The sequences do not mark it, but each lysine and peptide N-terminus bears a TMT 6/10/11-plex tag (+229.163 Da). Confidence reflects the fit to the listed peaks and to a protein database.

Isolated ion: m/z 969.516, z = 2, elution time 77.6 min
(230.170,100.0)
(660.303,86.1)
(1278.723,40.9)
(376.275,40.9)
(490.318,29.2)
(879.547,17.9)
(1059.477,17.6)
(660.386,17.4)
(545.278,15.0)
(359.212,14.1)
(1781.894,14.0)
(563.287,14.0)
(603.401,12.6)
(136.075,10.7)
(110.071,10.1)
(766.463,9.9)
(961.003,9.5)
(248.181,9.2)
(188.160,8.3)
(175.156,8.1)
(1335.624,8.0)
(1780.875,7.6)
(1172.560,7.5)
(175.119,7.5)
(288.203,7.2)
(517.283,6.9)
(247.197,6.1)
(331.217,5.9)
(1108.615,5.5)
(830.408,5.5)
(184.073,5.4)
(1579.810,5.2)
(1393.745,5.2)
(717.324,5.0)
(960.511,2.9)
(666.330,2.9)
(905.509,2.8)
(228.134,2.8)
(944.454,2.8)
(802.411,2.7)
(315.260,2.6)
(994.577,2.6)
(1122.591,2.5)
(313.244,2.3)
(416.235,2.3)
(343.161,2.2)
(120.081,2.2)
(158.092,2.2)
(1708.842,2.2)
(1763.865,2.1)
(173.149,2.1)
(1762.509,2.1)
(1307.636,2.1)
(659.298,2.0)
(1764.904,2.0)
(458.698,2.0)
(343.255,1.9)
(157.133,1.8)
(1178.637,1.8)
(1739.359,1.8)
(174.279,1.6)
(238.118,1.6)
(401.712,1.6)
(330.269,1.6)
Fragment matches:
376.275,y(1)+
490.318,y(2)+
603.401,y(3)+
766.463,y(4)+
879.547,y(5)+
994.577,y(6)+
1108.615,y(7)+
1278.723,y(9)+
1393.745,y(10)+
1579.810,y(12)+
359.212,b(1)+
416.235,b(2)+
545.278,b(3)+
660.303,b(4)+
717.324,b(5)+
830.408,b(6)+
944.454,b(7)+
1059.477,b(8)+
1172.560,b(9)+
1335.624,b(10)+
331.217,a(1)+
517.283,a(3)+
802.411,a(6)+
1307.636,a(10)+
960.511,precursor-H2O++
961.003,precursor-NH3++
228.134,internal-IN
343.161,internal-IND
136.075,immonium Y
230.170,intact tag
Hits:
1) EGEN(deam)GINDLYINK [confident]
Modifications: deamidation on N4 | Molecular formula: C79[13C]8H138N18[15N]2O29 | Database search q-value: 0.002 | Protein match: RNA polymerase II-associated protein 1, putative (PF3D7_1032900, Q8IJ79) | Location: 606-618 | Organism: Plasmodium falciparum | Observed mass: 1937.017 Da | Order not shown by the fragments: none

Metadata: Taxonomy: Plasmodium falciparum. Sample details: material: schizont-infected erythrocytes; genotype: PfAIP-2xFKBP-GFP with mCherry-FRB-BirA* ligase; extract: streptavidin enrichment of biotinylated proteins; method: TMT labelling, nanoLC-MS/MS Q Exactive Plus, positive DDA; mixed samples: rapalog-treated and untreated. Cleavage enzyme: trypsin.